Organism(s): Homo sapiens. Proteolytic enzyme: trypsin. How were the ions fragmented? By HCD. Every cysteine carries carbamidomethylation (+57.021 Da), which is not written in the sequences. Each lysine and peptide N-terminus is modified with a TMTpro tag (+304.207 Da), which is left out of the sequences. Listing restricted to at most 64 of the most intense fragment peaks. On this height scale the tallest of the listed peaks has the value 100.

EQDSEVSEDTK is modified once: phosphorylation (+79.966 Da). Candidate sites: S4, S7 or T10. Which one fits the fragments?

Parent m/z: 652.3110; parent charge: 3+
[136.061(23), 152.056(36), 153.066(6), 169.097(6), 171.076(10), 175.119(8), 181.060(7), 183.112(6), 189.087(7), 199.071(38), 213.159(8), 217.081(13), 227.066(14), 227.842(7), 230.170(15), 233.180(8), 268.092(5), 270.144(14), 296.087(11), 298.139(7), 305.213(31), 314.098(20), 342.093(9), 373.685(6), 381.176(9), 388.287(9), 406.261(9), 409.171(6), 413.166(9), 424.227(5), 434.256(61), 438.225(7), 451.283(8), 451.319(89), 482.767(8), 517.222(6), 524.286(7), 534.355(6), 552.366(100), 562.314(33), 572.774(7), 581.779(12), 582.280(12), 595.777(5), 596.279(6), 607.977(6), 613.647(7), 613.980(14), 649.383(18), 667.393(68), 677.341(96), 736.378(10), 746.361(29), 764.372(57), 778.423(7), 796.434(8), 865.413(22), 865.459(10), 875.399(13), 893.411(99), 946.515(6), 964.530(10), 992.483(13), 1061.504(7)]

Localized to S7: EQDSEVS(ph)EDTK. Agreement with b(4) at 764.372, b(5) at 893.411 and b(6) at 992.483 is found for S7 but not for S4. For y(2) at 552.366, y(3) at 667.393 and y(4) at 796.434, S7 gives a match and placement on T10 gives none.

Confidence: confident
Identified fragments: 451.319 y(1), 552.366 y(2), 667.393 y(3), 796.434 y(4), 596.279 y(7)++, 434.256 b(1), 562.314 b(2), 677.341 b(3), 764.372 b(4), 893.411 b(5), 992.483 b(6), 534.355 y(2)-H2O, 649.383 y(3)-H2O, 778.423 y(4)-H2O, 865.459 y(5)-H3PO4, 964.530 y(6)-H3PO4, 482.767 y(6)-H3PO4++, 746.361 b(4)-H2O, 875.399 b(5)-H2O, 1061.504 b(7)-H3PO4, 406.261 a(1), 736.378 a(4), 189.087 SE-CO internal, 199.071 SE-H2O internal, 217.081 SE internal, 305.213 whole tag